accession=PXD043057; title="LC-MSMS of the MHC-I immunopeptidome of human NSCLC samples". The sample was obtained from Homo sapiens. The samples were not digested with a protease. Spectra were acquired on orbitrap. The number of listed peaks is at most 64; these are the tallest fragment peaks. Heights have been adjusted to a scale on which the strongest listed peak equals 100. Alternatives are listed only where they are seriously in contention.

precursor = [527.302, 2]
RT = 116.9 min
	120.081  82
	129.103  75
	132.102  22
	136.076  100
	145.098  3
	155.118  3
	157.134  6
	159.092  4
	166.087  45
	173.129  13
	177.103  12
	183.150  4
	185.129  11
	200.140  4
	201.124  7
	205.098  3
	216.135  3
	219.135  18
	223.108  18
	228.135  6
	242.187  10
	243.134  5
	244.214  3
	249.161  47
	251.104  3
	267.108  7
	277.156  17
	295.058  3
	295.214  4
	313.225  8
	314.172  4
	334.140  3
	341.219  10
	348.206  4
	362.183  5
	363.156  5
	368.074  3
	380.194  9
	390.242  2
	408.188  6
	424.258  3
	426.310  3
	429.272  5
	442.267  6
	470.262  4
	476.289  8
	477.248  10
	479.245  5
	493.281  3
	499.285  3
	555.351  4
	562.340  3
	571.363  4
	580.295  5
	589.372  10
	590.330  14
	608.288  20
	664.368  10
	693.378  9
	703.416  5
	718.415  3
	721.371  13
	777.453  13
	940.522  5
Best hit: LYLKALEGF, secure, 99%
Calculated mass: 1052.5906 Da
Share of listed intensity explained: 56%
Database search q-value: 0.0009
Source protein: Endothelial PAS domain-containing protein 1 (EPAS1, Q99814)
Taxon: Homo sapiens
Measured neutral mass: 1052.589 Da
Labelled peaks:
	120.081  82 F immonium
	129.103  75 ?
	132.102  22 ?
	136.076  100 Y immonium
	145.098  3 ?
	155.118  3 ?
	157.134  6 AL-28 internal
	159.092  4 ?
	166.087  45 y1
	173.129  13 ?
	177.103  12 ?
	183.150  4 ?
	185.129  11 AL internal
	200.140  4 KA internal
	201.124  7 ?
	205.098  3 y2-18
	216.135  3 ?
	219.135  18 ?
	223.108  18 y2
	228.135  6 ?
	242.187  10 LK internal
	243.134  5 LE internal
	244.214  3 ?
	249.161  47 a2
	251.104  3 ?
	267.108  7 ?
	277.156  17 b2
	295.058  3 ?
	295.214  4 ?
	313.225  8 LKA internal
	314.172  4 ALE internal
	334.140  3 y3-18
	341.219  10 ?
	348.206  4 ?
	362.183  5 ?
	363.156  5 ?
	368.074  3 ?
	380.194  9 ?
	390.242  2 b3
	408.188  6 ?
	424.258  3 ?
	426.310  3 LKAL internal
	429.272  5 ?
	442.267  6 KALE internal
	470.262  4 ?
	476.289  8 YLKA internal
	477.248  10 ?
	479.245  5 ?
	493.281  3 ?
	499.285  3 ?
	555.351  4 ?
	562.340  3 ?
	571.363  4 b5-18
	580.295  5 ?
	589.372  10 b5
	590.330  14 ?
	608.288  20 ?
	664.368  10 y6
	693.378  9 ?
	703.416  5 ?
	718.415  3 ?
	721.371  13 ?
	777.453  13 y7
	940.522  5 y8